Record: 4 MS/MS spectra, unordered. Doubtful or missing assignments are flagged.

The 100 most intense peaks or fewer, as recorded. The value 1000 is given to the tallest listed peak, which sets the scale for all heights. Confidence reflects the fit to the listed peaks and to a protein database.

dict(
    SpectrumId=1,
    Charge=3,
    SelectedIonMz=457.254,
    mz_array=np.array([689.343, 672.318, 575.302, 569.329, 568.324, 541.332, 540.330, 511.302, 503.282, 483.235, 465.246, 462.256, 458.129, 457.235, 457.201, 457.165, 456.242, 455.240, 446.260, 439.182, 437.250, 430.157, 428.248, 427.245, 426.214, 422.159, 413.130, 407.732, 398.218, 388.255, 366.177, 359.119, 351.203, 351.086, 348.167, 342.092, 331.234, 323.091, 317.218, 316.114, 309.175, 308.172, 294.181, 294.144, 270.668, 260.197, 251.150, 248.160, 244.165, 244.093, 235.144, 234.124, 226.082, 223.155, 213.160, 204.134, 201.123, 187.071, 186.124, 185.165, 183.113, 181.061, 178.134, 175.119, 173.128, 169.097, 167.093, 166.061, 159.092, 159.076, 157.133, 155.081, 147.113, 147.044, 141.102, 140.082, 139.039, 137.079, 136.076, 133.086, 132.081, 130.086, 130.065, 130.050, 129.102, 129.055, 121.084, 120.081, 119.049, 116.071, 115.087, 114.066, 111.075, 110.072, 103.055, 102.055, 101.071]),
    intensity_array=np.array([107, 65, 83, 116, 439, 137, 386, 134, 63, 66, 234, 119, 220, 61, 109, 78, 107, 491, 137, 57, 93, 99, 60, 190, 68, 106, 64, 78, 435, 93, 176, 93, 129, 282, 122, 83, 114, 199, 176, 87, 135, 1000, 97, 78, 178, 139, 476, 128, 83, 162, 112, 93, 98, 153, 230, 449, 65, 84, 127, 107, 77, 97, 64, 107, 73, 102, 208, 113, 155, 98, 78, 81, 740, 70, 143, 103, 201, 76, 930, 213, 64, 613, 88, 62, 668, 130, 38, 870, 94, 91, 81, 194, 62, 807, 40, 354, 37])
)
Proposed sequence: [Carbamidomethyl]-IHFLLNEDALK (confidence 55%) or IH[Carbamidomethyl]FLLNEDALK (confidence 10%)
Positional isomers that this scan does not fully resolve.
Interpreted peaks (best match): 308.172 -> b2; 120.081 -> immonium F; 110.072 -> immonium H; 147.113 -> y1; 129.102 -> y1-18; 130.086 -> y1-17; 455.240 -> b3; 568.324 -> b4; 398.218 -> int. HFL; 540.330 -> a4; 102.055 -> immonium E; 427.245 -> a3; 260.197 -> y2; 541.332 -> a4 M+1; 446.260 -> y4; 309.175 -> b2 M+1; 511.302 -> int. HFLL; 569.329 -> b4 M+1; 331.234 -> y3; 689.343 -> y6; 456.242 -> b3 M+1; 430.157 -> int. NEDA; 359.119 -> int. NED; 316.114 -> int. EDA; 575.302 -> y5; 672.318 -> y6-17; 111.075 -> immonium H M+1; 428.248 -> y4-18; 121.084 -> immonium F M+1

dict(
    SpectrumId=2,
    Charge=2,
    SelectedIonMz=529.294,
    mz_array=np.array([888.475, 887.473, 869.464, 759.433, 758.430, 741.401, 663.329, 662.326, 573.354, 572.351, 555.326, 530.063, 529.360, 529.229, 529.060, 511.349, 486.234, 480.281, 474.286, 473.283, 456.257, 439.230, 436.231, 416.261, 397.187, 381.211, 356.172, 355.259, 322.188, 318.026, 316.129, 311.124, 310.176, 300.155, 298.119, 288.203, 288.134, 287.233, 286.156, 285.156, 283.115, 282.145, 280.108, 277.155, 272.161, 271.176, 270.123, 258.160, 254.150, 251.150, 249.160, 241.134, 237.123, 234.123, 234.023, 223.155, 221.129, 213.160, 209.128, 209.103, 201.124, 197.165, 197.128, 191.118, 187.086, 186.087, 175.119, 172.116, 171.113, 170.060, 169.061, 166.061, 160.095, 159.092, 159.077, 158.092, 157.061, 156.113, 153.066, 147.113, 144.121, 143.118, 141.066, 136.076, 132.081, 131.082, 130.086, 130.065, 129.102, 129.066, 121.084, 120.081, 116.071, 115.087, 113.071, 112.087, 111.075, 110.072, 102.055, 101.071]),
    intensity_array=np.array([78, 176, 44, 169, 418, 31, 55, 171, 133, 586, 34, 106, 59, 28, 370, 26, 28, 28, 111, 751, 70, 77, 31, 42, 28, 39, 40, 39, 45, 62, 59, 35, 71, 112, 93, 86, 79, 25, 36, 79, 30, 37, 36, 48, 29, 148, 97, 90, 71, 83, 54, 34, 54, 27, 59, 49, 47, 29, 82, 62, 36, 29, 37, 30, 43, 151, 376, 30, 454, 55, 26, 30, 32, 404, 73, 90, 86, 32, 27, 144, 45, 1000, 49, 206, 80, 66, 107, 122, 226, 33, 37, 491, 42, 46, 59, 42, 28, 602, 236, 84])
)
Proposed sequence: GLEWVGQIR (confidence 75%)
Interpreted peaks: 143.118 -> a2; 473.283 -> y4; 572.351 -> y5; 171.113 -> b2; 758.430 -> y6; 159.092 -> immonium W; 175.119 -> y1; 102.055 -> immonium E; 887.473 -> y7; 759.433 -> y6 M+1; 186.087 -> int. GQ; 271.176 -> y2-17; 573.354 -> y5 M+1; 300.155 -> b3; 474.286 -> y4 M+1; 298.119 -> int. EW-18; 258.160 -> int. WV-28; 158.092 -> y1-17; 288.203 -> y2; 101.071 -> immonium Q; 288.134 -> int. EW-28; 285.156 -> int. VGQ; 888.475 -> y7 M+1; 456.257 -> y4-17; 316.129 -> int. EW; 144.121 -> a2 M+1; 869.464 -> y7-18; 112.087 -> immonium R-17; 416.261 -> y3; 282.145 -> b3-18; 286.156 -> int. WV; 555.326 -> y5-17; 160.095 -> immonium W M+1; 741.401 -> y6-17; 172.116 -> b2 M+1; 272.161 -> a3; 486.234 -> b4

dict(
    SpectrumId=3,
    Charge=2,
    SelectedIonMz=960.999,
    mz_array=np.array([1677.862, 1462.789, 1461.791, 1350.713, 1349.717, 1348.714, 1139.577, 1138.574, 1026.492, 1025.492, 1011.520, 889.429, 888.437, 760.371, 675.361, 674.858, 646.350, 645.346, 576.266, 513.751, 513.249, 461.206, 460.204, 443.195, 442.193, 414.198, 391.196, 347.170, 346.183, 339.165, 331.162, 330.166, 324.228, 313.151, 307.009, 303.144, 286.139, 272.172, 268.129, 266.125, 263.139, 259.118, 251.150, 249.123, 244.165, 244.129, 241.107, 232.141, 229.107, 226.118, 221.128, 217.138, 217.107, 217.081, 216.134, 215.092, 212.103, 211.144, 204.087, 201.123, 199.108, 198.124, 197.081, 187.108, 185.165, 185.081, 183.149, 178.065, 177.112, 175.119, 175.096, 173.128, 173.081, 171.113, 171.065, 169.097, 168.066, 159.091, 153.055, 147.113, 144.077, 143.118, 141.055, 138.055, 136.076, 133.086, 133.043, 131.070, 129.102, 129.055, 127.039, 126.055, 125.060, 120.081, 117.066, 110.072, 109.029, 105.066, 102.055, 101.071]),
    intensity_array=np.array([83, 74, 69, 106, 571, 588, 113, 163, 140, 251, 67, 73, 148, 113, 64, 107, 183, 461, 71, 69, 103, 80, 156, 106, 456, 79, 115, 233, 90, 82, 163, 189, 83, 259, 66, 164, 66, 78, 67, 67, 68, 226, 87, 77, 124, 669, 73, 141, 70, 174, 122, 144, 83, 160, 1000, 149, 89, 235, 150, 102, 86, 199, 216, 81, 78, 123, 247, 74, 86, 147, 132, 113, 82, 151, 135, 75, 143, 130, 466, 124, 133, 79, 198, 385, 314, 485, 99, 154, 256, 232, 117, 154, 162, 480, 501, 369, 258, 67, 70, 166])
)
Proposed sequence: [Carbamidomethyl]-SVSELPILHQDWLNGR (confidence 75%)
Interpreted peaks: 216.134 -> a2; 244.129 -> b2; 1348.714 -> y11; 1349.717 -> y11 M+1; 117.066 -> a1; 645.346 -> y5; 442.193 -> b4-18; 110.072 -> immonium H; 313.151 -> b3-18; 1025.492 -> y8; 330.166 -> int. SEL; 646.350 -> y5 M+1; 226.118 -> b2-18; 101.071 -> immonium Q; 331.162 -> b3; 1138.574 -> y9; 460.204 -> b4; 888.437 -> y7; 175.119 -> y1; 217.138 -> a2 M+1; 232.141 -> y2; 1026.492 -> y8 M+1; 159.091 -> immonium W; 760.371 -> y6; 1139.577 -> y9 M+1; 674.858 -> y11^2+; 1350.713 -> y11 M+2; 443.195 -> b4-18 M+1; 513.249 -> y8^2+; 346.183 -> y3; 1677.862 -> y14; 324.228 -> int. LPI; 461.206 -> b4 M+1; 1462.789 -> y12 M+1; 102.055 -> immonium E; 513.751 -> y8^2+ M+1; 1461.791 -> y12; 675.361 -> y11^2+ M+1

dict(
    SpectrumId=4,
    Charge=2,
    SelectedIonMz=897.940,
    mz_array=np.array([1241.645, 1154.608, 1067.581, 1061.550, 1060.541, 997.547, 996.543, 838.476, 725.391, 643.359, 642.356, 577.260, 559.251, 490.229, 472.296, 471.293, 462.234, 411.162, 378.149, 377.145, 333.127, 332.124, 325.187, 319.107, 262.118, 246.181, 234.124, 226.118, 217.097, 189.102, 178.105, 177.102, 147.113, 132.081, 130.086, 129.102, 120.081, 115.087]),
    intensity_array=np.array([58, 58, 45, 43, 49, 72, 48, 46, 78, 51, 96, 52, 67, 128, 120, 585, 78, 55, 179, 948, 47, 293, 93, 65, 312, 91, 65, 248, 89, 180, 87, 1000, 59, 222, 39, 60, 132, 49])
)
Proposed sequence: [Carbamidomethyl]-FGDLSSASAIM[Oxidation]GNPQVK (confidence 75%)
Interpreted peaks: 177.102 -> a1; 377.145 -> b3; 471.293 -> y4; 262.118 -> b2; 226.118 -> int. PQ; 378.149 -> b3 M+1; 120.081 -> immonium F; 490.229 -> b4; 472.296 -> y4 M+1; 642.356 -> y6; 325.187 -> int. PQV; 246.181 -> y2; 178.105 -> a1 M+1; 462.234 -> a4; 725.391 -> y7-64; 559.251 -> b5-18; 234.124 -> a2; 319.107 -> int. M[Oxidation]GN; 129.102 -> y1-18; 147.113 -> y1; 1154.608 -> y12-64; 1241.645 -> y13-64; 577.260 -> b5; 643.359 -> y6 M+1; 1060.541 -> y10; 996.543 -> y10-64; 838.476 -> y8-64; 1067.581 -> y11-64; 1061.550 -> y10 M+1; 130.086 -> y1-17

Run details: The specimen is from Rattus norvegicus. Digest: trypsin.